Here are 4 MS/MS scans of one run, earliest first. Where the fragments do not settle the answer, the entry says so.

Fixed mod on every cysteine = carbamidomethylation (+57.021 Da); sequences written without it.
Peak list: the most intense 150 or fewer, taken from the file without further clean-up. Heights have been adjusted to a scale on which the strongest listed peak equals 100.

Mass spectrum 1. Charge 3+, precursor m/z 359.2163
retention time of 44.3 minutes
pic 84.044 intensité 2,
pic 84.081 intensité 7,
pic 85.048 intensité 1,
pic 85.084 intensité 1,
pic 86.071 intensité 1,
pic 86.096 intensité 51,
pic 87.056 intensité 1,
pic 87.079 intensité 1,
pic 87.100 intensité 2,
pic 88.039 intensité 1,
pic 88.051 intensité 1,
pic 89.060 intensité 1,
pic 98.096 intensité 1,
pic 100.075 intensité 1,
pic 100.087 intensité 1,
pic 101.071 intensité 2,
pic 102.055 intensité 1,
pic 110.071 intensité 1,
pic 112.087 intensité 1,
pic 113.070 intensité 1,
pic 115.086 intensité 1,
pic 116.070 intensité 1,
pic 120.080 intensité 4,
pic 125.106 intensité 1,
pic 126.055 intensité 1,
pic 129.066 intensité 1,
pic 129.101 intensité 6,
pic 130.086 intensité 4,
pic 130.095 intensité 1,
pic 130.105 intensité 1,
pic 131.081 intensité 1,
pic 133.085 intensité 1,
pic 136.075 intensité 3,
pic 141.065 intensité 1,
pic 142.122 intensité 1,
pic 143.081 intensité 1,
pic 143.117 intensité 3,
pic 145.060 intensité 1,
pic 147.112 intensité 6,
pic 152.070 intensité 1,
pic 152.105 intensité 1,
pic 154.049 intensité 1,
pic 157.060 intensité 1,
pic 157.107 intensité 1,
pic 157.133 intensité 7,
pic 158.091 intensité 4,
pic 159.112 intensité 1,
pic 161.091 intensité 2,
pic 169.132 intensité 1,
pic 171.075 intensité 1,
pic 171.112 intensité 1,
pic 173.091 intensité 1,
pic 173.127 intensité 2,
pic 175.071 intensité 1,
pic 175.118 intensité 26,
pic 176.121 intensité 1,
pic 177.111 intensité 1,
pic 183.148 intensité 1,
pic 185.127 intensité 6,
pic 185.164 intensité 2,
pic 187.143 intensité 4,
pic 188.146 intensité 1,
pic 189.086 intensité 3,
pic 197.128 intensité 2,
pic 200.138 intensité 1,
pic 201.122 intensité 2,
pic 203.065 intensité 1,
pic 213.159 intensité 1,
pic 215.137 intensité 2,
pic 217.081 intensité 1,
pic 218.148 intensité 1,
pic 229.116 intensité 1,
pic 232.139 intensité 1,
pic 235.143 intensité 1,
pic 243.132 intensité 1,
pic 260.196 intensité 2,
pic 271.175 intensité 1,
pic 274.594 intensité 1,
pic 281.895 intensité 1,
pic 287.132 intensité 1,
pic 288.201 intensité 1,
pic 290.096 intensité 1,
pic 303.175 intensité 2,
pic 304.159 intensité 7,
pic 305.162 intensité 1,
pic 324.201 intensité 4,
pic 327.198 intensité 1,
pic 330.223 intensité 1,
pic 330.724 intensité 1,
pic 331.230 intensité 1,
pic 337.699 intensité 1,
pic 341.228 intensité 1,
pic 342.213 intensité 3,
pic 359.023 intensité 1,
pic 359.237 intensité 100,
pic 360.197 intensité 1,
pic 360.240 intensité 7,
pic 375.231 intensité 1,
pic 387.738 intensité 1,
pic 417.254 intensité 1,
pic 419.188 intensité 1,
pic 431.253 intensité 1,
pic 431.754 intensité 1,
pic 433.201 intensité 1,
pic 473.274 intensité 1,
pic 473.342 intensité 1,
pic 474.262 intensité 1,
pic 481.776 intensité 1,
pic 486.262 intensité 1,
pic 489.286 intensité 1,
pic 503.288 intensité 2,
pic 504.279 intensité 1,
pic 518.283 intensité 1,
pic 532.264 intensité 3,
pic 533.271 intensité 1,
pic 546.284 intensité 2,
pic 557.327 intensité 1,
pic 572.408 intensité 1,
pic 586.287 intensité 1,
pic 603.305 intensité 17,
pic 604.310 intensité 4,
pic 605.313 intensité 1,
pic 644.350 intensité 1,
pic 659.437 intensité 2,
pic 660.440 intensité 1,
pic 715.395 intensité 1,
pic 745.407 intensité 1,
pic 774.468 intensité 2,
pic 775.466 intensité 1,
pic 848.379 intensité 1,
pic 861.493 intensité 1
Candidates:
- LTSDSVK(me)LAK	0.70
- something unlisted	0.30
Ions assigned: K-NH3 immonium 84.08, K-NH3 immonium M+1 85.08, L/I immonium 86.10, L/I immonium M+1 87.10, D immonium 88.04, y1-H2O 129.10, y1-NH3 130.09, y1-H2O M+1 130.11, y1 147.11, int LA-CO 157.13, int TS-CO 161.09, int TS-H2O 171.08, int SD-CO 175.07, int LA 185.13, a2 187.14, a2 M+1 188.15, int TS 189.09, b2-H2O 197.13, y2-H2O 200.14, y2-NH3 201.12, int SD 203.07, b2 215.14, y2 218.15, int SDS 290.10, y6(2+) 330.22, y6(2+) M+1 330.72, y7(2+) 387.74, y8(2+) 431.25, y8(2+) M+1 431.75, y4 473.34, y9(2+) 481.78, y5 572.41, y6 659.44, y6 M+1 660.44, b7 745.41, y7 774.47, y7 M+1 775.47, y8 861.49

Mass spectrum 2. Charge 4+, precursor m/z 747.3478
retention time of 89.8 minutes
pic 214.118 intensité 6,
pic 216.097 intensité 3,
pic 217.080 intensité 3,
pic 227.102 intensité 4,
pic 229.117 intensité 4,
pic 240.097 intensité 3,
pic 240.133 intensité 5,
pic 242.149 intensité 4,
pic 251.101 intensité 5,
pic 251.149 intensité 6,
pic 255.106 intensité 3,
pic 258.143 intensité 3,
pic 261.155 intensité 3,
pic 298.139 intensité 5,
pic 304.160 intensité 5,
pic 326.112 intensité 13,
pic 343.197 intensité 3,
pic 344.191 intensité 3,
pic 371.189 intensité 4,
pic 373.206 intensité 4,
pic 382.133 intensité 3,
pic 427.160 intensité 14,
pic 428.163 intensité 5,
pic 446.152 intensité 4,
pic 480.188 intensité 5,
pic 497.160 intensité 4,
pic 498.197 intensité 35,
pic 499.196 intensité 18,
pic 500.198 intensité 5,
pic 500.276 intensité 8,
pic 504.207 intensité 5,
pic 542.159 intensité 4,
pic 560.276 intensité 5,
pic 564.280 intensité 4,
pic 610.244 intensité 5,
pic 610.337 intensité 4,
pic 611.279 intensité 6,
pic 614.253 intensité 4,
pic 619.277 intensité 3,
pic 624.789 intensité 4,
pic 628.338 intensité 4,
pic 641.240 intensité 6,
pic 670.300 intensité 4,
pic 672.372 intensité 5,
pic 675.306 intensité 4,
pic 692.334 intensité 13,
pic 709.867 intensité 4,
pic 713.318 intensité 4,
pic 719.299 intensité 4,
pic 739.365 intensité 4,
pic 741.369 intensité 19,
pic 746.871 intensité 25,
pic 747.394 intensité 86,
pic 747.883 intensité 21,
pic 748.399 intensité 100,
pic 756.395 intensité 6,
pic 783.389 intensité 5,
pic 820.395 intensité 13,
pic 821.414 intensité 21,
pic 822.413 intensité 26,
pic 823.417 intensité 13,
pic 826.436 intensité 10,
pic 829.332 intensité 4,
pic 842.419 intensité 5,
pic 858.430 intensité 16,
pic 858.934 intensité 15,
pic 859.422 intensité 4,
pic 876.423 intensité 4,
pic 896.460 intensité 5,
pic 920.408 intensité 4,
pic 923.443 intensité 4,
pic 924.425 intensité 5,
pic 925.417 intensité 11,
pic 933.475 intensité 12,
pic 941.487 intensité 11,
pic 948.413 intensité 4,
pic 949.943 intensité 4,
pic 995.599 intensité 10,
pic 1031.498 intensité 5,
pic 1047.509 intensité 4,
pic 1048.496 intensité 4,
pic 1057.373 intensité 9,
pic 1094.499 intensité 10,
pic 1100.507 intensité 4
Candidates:
- NVCDEHVASEEPAEKEDLLQQM(ox)LER at M+1	0.90
Chemical formula: C122H197N35O48S2 | Stretches of unproven order: N1-V2, C3-E11, P12-E14, K15-L18, M22-L23, E24-R25
Ions assigned: b2 214.12, int VAS-H2O 240.13, int VAS 258.14, int EPA 298.14, y2 304.16, int DEH 382.13, b9-NH3(2+) 498.20, y4-CH4SO 500.28, y4 564.28, y5-CH4SO 628.34, int PAEKED 670.30, y5-NH3 675.31, y5 692.33, y11(2+) 709.87, y6-CH4SO 756.40, y6 820.40, y14-CH4SO(2+) 826.44, y14(2+) 858.43, y14(2+) M+1 858.93, y7 933.48

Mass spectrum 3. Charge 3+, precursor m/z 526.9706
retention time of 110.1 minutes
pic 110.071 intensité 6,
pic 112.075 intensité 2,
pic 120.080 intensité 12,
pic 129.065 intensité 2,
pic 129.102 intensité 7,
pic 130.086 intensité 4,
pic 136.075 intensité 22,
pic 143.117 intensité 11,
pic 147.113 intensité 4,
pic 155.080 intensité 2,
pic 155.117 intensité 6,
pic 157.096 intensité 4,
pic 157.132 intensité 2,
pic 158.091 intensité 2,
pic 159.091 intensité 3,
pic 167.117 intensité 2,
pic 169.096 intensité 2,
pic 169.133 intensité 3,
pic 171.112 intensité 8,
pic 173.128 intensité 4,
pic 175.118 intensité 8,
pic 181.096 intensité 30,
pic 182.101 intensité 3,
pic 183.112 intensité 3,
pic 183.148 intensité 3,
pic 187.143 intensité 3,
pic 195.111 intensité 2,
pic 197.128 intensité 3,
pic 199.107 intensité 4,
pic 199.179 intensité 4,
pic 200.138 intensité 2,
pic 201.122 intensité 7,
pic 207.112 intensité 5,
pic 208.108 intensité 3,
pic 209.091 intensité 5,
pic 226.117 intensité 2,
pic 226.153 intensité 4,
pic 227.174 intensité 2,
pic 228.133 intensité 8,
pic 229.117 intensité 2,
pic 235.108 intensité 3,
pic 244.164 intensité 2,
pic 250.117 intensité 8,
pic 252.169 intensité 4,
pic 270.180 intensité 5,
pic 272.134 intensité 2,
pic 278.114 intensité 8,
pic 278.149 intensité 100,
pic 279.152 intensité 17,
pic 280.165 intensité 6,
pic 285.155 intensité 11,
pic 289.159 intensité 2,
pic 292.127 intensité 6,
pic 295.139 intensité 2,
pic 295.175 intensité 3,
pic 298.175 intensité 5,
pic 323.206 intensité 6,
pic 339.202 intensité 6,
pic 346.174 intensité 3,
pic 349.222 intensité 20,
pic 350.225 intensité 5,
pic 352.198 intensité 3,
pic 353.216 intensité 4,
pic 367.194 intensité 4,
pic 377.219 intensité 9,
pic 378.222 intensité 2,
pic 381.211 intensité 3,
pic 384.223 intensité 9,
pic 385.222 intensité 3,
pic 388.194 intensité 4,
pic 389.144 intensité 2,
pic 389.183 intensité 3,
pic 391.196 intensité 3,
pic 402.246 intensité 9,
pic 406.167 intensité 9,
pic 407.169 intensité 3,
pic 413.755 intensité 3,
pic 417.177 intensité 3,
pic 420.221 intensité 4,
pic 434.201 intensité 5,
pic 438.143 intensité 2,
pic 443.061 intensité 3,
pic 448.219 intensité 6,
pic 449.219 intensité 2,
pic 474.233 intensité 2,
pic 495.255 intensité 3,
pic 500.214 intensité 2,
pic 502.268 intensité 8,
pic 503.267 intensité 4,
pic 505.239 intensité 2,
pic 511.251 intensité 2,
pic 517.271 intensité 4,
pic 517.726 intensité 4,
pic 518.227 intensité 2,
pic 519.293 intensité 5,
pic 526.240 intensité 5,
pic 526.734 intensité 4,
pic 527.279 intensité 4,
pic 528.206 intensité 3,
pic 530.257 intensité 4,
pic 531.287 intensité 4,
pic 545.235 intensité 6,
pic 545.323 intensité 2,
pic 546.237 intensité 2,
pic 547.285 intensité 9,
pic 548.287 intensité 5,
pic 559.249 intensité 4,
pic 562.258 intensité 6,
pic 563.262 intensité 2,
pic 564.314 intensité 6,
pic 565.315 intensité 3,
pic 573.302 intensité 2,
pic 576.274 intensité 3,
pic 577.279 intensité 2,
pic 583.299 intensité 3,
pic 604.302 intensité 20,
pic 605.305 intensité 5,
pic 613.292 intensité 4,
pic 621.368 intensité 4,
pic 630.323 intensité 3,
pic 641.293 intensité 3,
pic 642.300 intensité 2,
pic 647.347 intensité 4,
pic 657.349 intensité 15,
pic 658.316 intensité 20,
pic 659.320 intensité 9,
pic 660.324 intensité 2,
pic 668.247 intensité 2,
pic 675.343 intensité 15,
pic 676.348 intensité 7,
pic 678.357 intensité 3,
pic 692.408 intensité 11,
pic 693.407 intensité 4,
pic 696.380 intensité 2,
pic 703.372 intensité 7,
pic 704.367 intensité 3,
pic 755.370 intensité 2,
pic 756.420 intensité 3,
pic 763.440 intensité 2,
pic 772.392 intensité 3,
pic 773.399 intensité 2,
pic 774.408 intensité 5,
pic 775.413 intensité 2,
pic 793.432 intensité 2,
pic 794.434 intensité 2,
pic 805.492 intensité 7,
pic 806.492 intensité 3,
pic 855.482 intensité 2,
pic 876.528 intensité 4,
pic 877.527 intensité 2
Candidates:
- TLHIK(fo)ALAVSDLNR	0.40
- something unlisted	0.60
Ions assigned: H immonium 110.07, y1-NH3 158.09, y1 175.12, a2 187.14, b2-H2O 197.13, y2-NH3 272.13, y2 289.16, b3 352.20, y3 402.25, y4 517.27, y5 604.30, y5 M+1 605.31, b5 621.37, b6 692.41, b6 M+1 693.41, y6 703.37, y7 774.41, y7 M+1 775.41, b7 805.49, b7 M+1 806.49, b8 876.53, b8 M+1 877.53

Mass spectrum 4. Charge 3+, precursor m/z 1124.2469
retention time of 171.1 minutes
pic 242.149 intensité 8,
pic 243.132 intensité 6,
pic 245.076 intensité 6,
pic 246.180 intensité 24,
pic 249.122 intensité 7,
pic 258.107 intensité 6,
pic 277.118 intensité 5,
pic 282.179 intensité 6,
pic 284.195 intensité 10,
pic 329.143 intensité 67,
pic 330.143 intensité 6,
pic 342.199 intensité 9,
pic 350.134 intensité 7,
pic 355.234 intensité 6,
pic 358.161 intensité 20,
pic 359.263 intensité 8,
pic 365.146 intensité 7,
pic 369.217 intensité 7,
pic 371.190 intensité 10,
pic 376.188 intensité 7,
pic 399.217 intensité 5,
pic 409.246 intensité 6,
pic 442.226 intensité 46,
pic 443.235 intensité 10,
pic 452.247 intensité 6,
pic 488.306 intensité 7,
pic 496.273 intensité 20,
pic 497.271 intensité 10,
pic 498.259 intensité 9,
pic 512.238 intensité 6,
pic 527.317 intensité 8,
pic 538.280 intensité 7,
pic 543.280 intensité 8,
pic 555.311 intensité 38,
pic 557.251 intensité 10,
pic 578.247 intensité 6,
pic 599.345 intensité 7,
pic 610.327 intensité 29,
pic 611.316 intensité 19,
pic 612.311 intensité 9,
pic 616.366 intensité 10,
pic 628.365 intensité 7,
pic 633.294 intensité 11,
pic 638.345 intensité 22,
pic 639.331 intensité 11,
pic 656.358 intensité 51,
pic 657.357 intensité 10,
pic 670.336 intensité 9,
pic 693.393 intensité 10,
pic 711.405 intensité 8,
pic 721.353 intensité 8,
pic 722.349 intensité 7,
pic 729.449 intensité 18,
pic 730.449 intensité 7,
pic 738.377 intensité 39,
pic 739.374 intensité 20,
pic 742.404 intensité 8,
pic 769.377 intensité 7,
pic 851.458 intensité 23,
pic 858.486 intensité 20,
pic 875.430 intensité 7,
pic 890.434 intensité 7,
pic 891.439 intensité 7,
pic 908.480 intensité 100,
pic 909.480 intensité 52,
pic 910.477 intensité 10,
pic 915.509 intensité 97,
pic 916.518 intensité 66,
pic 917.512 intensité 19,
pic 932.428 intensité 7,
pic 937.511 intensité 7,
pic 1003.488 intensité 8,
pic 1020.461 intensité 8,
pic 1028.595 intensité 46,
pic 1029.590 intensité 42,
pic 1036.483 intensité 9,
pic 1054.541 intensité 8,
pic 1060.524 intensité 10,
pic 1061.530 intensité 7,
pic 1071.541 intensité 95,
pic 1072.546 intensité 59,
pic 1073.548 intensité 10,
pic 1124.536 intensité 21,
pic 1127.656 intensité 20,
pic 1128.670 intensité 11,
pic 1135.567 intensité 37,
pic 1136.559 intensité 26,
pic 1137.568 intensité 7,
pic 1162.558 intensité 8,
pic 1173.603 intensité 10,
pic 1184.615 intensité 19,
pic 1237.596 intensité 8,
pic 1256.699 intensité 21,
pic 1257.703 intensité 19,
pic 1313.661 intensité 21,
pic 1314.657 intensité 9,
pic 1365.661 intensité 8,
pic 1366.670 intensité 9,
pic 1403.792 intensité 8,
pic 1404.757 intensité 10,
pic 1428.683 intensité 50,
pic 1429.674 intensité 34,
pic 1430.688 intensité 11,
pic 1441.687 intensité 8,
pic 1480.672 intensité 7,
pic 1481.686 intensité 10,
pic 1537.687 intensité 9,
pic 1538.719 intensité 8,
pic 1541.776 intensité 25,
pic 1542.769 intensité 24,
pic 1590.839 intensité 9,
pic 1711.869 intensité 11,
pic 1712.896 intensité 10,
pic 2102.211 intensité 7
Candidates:
- NVDLLTPLASQ(deam)LTYEGLIDEIYGIQNSYVK	0.50
- NVDLLTPLASQLTYEGLIDEIYGIQNSYVK at M+1	0.40
Either deamidation, or the instrument picked a heavier isotope.
Ions assigned (best match): int IQ 242.15, int Q(deam)L 243.13, int DE 245.08, y2 246.18, int PLA 282.18, int GLI 284.20, b3 329.14, b3 M+1 330.14, int DLL 342.20, int YEG 350.13, int IDE 358.16, int NSY 365.15, y3 409.25, b4 442.23, y4 496.27, y4 M+1 497.27, a5 527.32, b5-NH3 538.28, b5 555.31, a6 628.37, b6-H2O 638.35, b6-NH3 639.33, b6 656.36, b6 M+1 657.36, y6-NH3 721.35, y6 738.38, y6 M+1 739.37, y7 851.46, y8 908.48, y8 M+1 909.48, y8 M+2 910.48, y9 1071.54, y9 M+1 1072.55, y9 M+2 1073.55, y10 1184.62, y11 1313.66, y11 M+1 1314.66, y12 1428.68, y12 M+1 1429.67, y12 M+2 1430.69, y13 1541.78, y13 M+1 1542.77, y15 1711.87

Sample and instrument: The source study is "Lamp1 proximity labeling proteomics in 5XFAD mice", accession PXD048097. Sampled organism(s): Mus musculus. Protein digestion was performed with trypsin. Fragmentation: HCD; instrument: Q Exactive.